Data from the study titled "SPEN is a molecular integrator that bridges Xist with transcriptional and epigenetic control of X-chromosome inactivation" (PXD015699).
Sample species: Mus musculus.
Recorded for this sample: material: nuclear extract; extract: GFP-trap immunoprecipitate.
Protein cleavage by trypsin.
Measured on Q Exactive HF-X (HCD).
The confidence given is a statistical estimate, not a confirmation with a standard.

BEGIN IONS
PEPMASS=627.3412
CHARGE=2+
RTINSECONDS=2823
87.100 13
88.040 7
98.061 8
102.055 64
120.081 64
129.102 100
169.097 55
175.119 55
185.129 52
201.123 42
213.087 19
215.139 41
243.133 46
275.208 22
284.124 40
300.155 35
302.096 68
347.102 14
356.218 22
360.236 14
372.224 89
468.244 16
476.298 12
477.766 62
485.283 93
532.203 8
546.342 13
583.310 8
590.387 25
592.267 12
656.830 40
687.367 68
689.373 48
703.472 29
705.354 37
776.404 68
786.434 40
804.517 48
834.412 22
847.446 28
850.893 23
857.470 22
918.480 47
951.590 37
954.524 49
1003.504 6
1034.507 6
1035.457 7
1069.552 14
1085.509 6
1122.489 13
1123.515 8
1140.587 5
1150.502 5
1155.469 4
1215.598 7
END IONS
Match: LADPAVSDLPAGK (confidence 99%)
Measured neutral mass: 1252.668 Da
Stretches of unproven order: S7-L9, P10-K13
Ion assignments: 129.102 -> y(1)-H2O, 372.224 -> y(4), 687.367 -> y(7), 477.766 -> y(10)²⁺, 185.129 -> b(2), 954.524 -> y(10), 786.434 -> y(8), 284.124 -> int(ADP), 300.155 -> b(3), 857.470 -> y(9), 468.244 -> b(5), 1069.552 -> y(11), 583.310 -> y(6)-NH3, 88.040 -> imm D, 1140.587 -> y(12)